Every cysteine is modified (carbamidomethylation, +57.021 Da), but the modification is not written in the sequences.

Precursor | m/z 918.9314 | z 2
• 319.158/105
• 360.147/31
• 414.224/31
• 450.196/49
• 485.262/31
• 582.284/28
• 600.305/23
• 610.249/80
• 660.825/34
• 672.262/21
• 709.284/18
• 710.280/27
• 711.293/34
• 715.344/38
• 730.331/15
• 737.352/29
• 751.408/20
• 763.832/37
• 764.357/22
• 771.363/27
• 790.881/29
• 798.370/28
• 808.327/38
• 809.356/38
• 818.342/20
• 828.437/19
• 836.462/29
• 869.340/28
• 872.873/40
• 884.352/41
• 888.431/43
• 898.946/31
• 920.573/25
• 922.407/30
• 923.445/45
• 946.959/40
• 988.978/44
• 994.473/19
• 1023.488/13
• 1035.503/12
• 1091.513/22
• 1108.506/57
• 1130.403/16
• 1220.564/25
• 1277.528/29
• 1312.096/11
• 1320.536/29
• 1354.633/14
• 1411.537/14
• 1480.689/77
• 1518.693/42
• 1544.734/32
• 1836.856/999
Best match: unknown
Neutral mass: 1835.848 Da

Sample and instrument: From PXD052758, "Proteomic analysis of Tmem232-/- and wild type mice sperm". Biological source: Mus musculus. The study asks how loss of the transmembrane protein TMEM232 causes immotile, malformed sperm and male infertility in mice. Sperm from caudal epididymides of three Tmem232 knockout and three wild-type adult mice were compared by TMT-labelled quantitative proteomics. Sample conditions: material: sperm from caudal epididymis; time: 8 weeks old; multiplexed genotypes: Tmem232 knockout and wild type. The proteins were cleaved with trypsin. Acquired on timsTOF Pro. Multiply charged fragments may be listed at their singly charged m/z, since the data were charge-deconvoluted.